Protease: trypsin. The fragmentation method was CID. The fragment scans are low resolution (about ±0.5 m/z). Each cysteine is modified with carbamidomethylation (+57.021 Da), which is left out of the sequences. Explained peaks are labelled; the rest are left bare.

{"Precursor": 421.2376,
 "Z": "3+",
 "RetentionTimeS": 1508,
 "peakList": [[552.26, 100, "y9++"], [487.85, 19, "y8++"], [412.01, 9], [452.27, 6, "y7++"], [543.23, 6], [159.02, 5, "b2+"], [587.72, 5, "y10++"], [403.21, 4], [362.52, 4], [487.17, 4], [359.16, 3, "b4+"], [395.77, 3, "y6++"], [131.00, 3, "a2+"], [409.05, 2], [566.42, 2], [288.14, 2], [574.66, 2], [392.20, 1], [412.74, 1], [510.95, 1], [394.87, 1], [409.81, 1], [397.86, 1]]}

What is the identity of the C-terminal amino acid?
Lysine (K).

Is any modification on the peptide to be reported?
Yes; a heavy SILAC label on R10 and a heavy SILAC label on K11.

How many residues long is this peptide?
11 residues.

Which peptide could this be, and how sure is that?
SAEALNNQIR[Label:13C(6)15N(4)]K[Label:13C(6)15N(2)]
Reliability: confident, 99%

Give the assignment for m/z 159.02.
Identity of m/z 159.02: b2+ - the first 2 residues (SA), charge 1+.

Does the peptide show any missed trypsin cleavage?
No missed sites.

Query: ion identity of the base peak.
Ion y9++ is the peak at m/z 552.26: the last 9 residues (EALNNQIRK), charge 2+.